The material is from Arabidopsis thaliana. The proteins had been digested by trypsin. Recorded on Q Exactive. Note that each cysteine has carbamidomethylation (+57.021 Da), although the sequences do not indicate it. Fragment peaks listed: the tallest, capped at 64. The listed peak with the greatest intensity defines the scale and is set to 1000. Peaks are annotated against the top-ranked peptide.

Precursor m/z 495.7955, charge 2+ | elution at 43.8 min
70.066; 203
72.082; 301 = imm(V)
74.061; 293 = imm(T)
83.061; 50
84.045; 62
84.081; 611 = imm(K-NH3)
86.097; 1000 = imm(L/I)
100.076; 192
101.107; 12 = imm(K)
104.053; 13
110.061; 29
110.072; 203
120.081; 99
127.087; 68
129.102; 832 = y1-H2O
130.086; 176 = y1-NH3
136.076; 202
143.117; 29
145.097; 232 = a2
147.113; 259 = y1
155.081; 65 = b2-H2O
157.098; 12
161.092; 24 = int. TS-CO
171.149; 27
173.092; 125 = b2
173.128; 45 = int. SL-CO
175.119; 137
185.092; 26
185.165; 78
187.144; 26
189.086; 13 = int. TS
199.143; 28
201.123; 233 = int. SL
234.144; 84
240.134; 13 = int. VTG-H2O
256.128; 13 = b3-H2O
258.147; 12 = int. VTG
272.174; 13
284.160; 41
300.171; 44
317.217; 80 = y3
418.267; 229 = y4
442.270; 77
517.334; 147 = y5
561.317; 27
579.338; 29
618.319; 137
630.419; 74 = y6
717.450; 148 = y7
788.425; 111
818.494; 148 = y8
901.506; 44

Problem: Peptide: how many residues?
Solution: Its length is 10 residues.

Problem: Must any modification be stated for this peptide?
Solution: None.

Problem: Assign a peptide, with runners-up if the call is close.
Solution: ATTSLVTGLK
Certainty: secure

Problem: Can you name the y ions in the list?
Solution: y1, y3, y4, y5, y6, y7 and y8.

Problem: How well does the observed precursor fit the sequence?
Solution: theoretical_mz=495.7951; error=+0.7 ppm.

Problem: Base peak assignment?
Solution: The ion at m/z 86.097 is imm(L/I), corresponding to the immonium ion of leucine or isoleucine.

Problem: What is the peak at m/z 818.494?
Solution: The ion observed at m/z 818.494 is y8. It represents the last 8 residues (TSLVTGLK), charge 1+.